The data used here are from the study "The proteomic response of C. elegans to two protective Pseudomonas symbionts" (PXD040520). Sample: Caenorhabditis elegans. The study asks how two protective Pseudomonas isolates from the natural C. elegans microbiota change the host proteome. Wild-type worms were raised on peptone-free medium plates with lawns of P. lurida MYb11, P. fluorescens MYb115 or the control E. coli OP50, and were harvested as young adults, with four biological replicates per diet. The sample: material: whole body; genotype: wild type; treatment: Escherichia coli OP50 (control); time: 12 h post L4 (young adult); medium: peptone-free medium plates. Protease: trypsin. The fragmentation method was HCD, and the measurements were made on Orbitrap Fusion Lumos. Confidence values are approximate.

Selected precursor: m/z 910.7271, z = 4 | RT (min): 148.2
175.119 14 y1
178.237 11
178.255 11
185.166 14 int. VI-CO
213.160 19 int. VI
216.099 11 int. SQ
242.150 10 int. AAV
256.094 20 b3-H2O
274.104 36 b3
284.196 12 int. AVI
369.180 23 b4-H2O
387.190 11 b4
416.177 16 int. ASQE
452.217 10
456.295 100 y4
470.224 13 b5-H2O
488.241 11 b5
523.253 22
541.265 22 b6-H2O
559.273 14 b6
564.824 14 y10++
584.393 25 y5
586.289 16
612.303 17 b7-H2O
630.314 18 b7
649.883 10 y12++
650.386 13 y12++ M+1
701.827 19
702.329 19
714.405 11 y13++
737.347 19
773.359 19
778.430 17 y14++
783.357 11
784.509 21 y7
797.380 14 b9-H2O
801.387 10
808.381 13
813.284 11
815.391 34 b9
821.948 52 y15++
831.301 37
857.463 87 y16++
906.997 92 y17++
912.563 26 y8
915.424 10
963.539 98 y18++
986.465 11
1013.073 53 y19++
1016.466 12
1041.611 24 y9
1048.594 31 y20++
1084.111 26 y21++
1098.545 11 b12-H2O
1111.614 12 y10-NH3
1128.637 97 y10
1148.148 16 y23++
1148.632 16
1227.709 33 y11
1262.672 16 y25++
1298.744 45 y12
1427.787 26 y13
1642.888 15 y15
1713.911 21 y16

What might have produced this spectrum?
DGTITAANASTLNDGAAAVIVASQEAVSEQSLKPLAR
Estimated confidence: 99%
Other candidates: none in contention

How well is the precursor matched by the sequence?
The calculated m/z is 910.7261, so the error is +1.1 ppm.

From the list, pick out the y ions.
y1, y4, y5, y7, y8, y9, y10, y11, y12, y13, y14, y15, y16, y17, y18, y19, y20, y21, y23 and y25.

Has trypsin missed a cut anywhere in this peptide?
Zero missed sites.

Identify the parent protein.
Acetyl-CoA acetyltransferase homolog, mitochondrial (kat-1, Q22100), residues 255 to 291.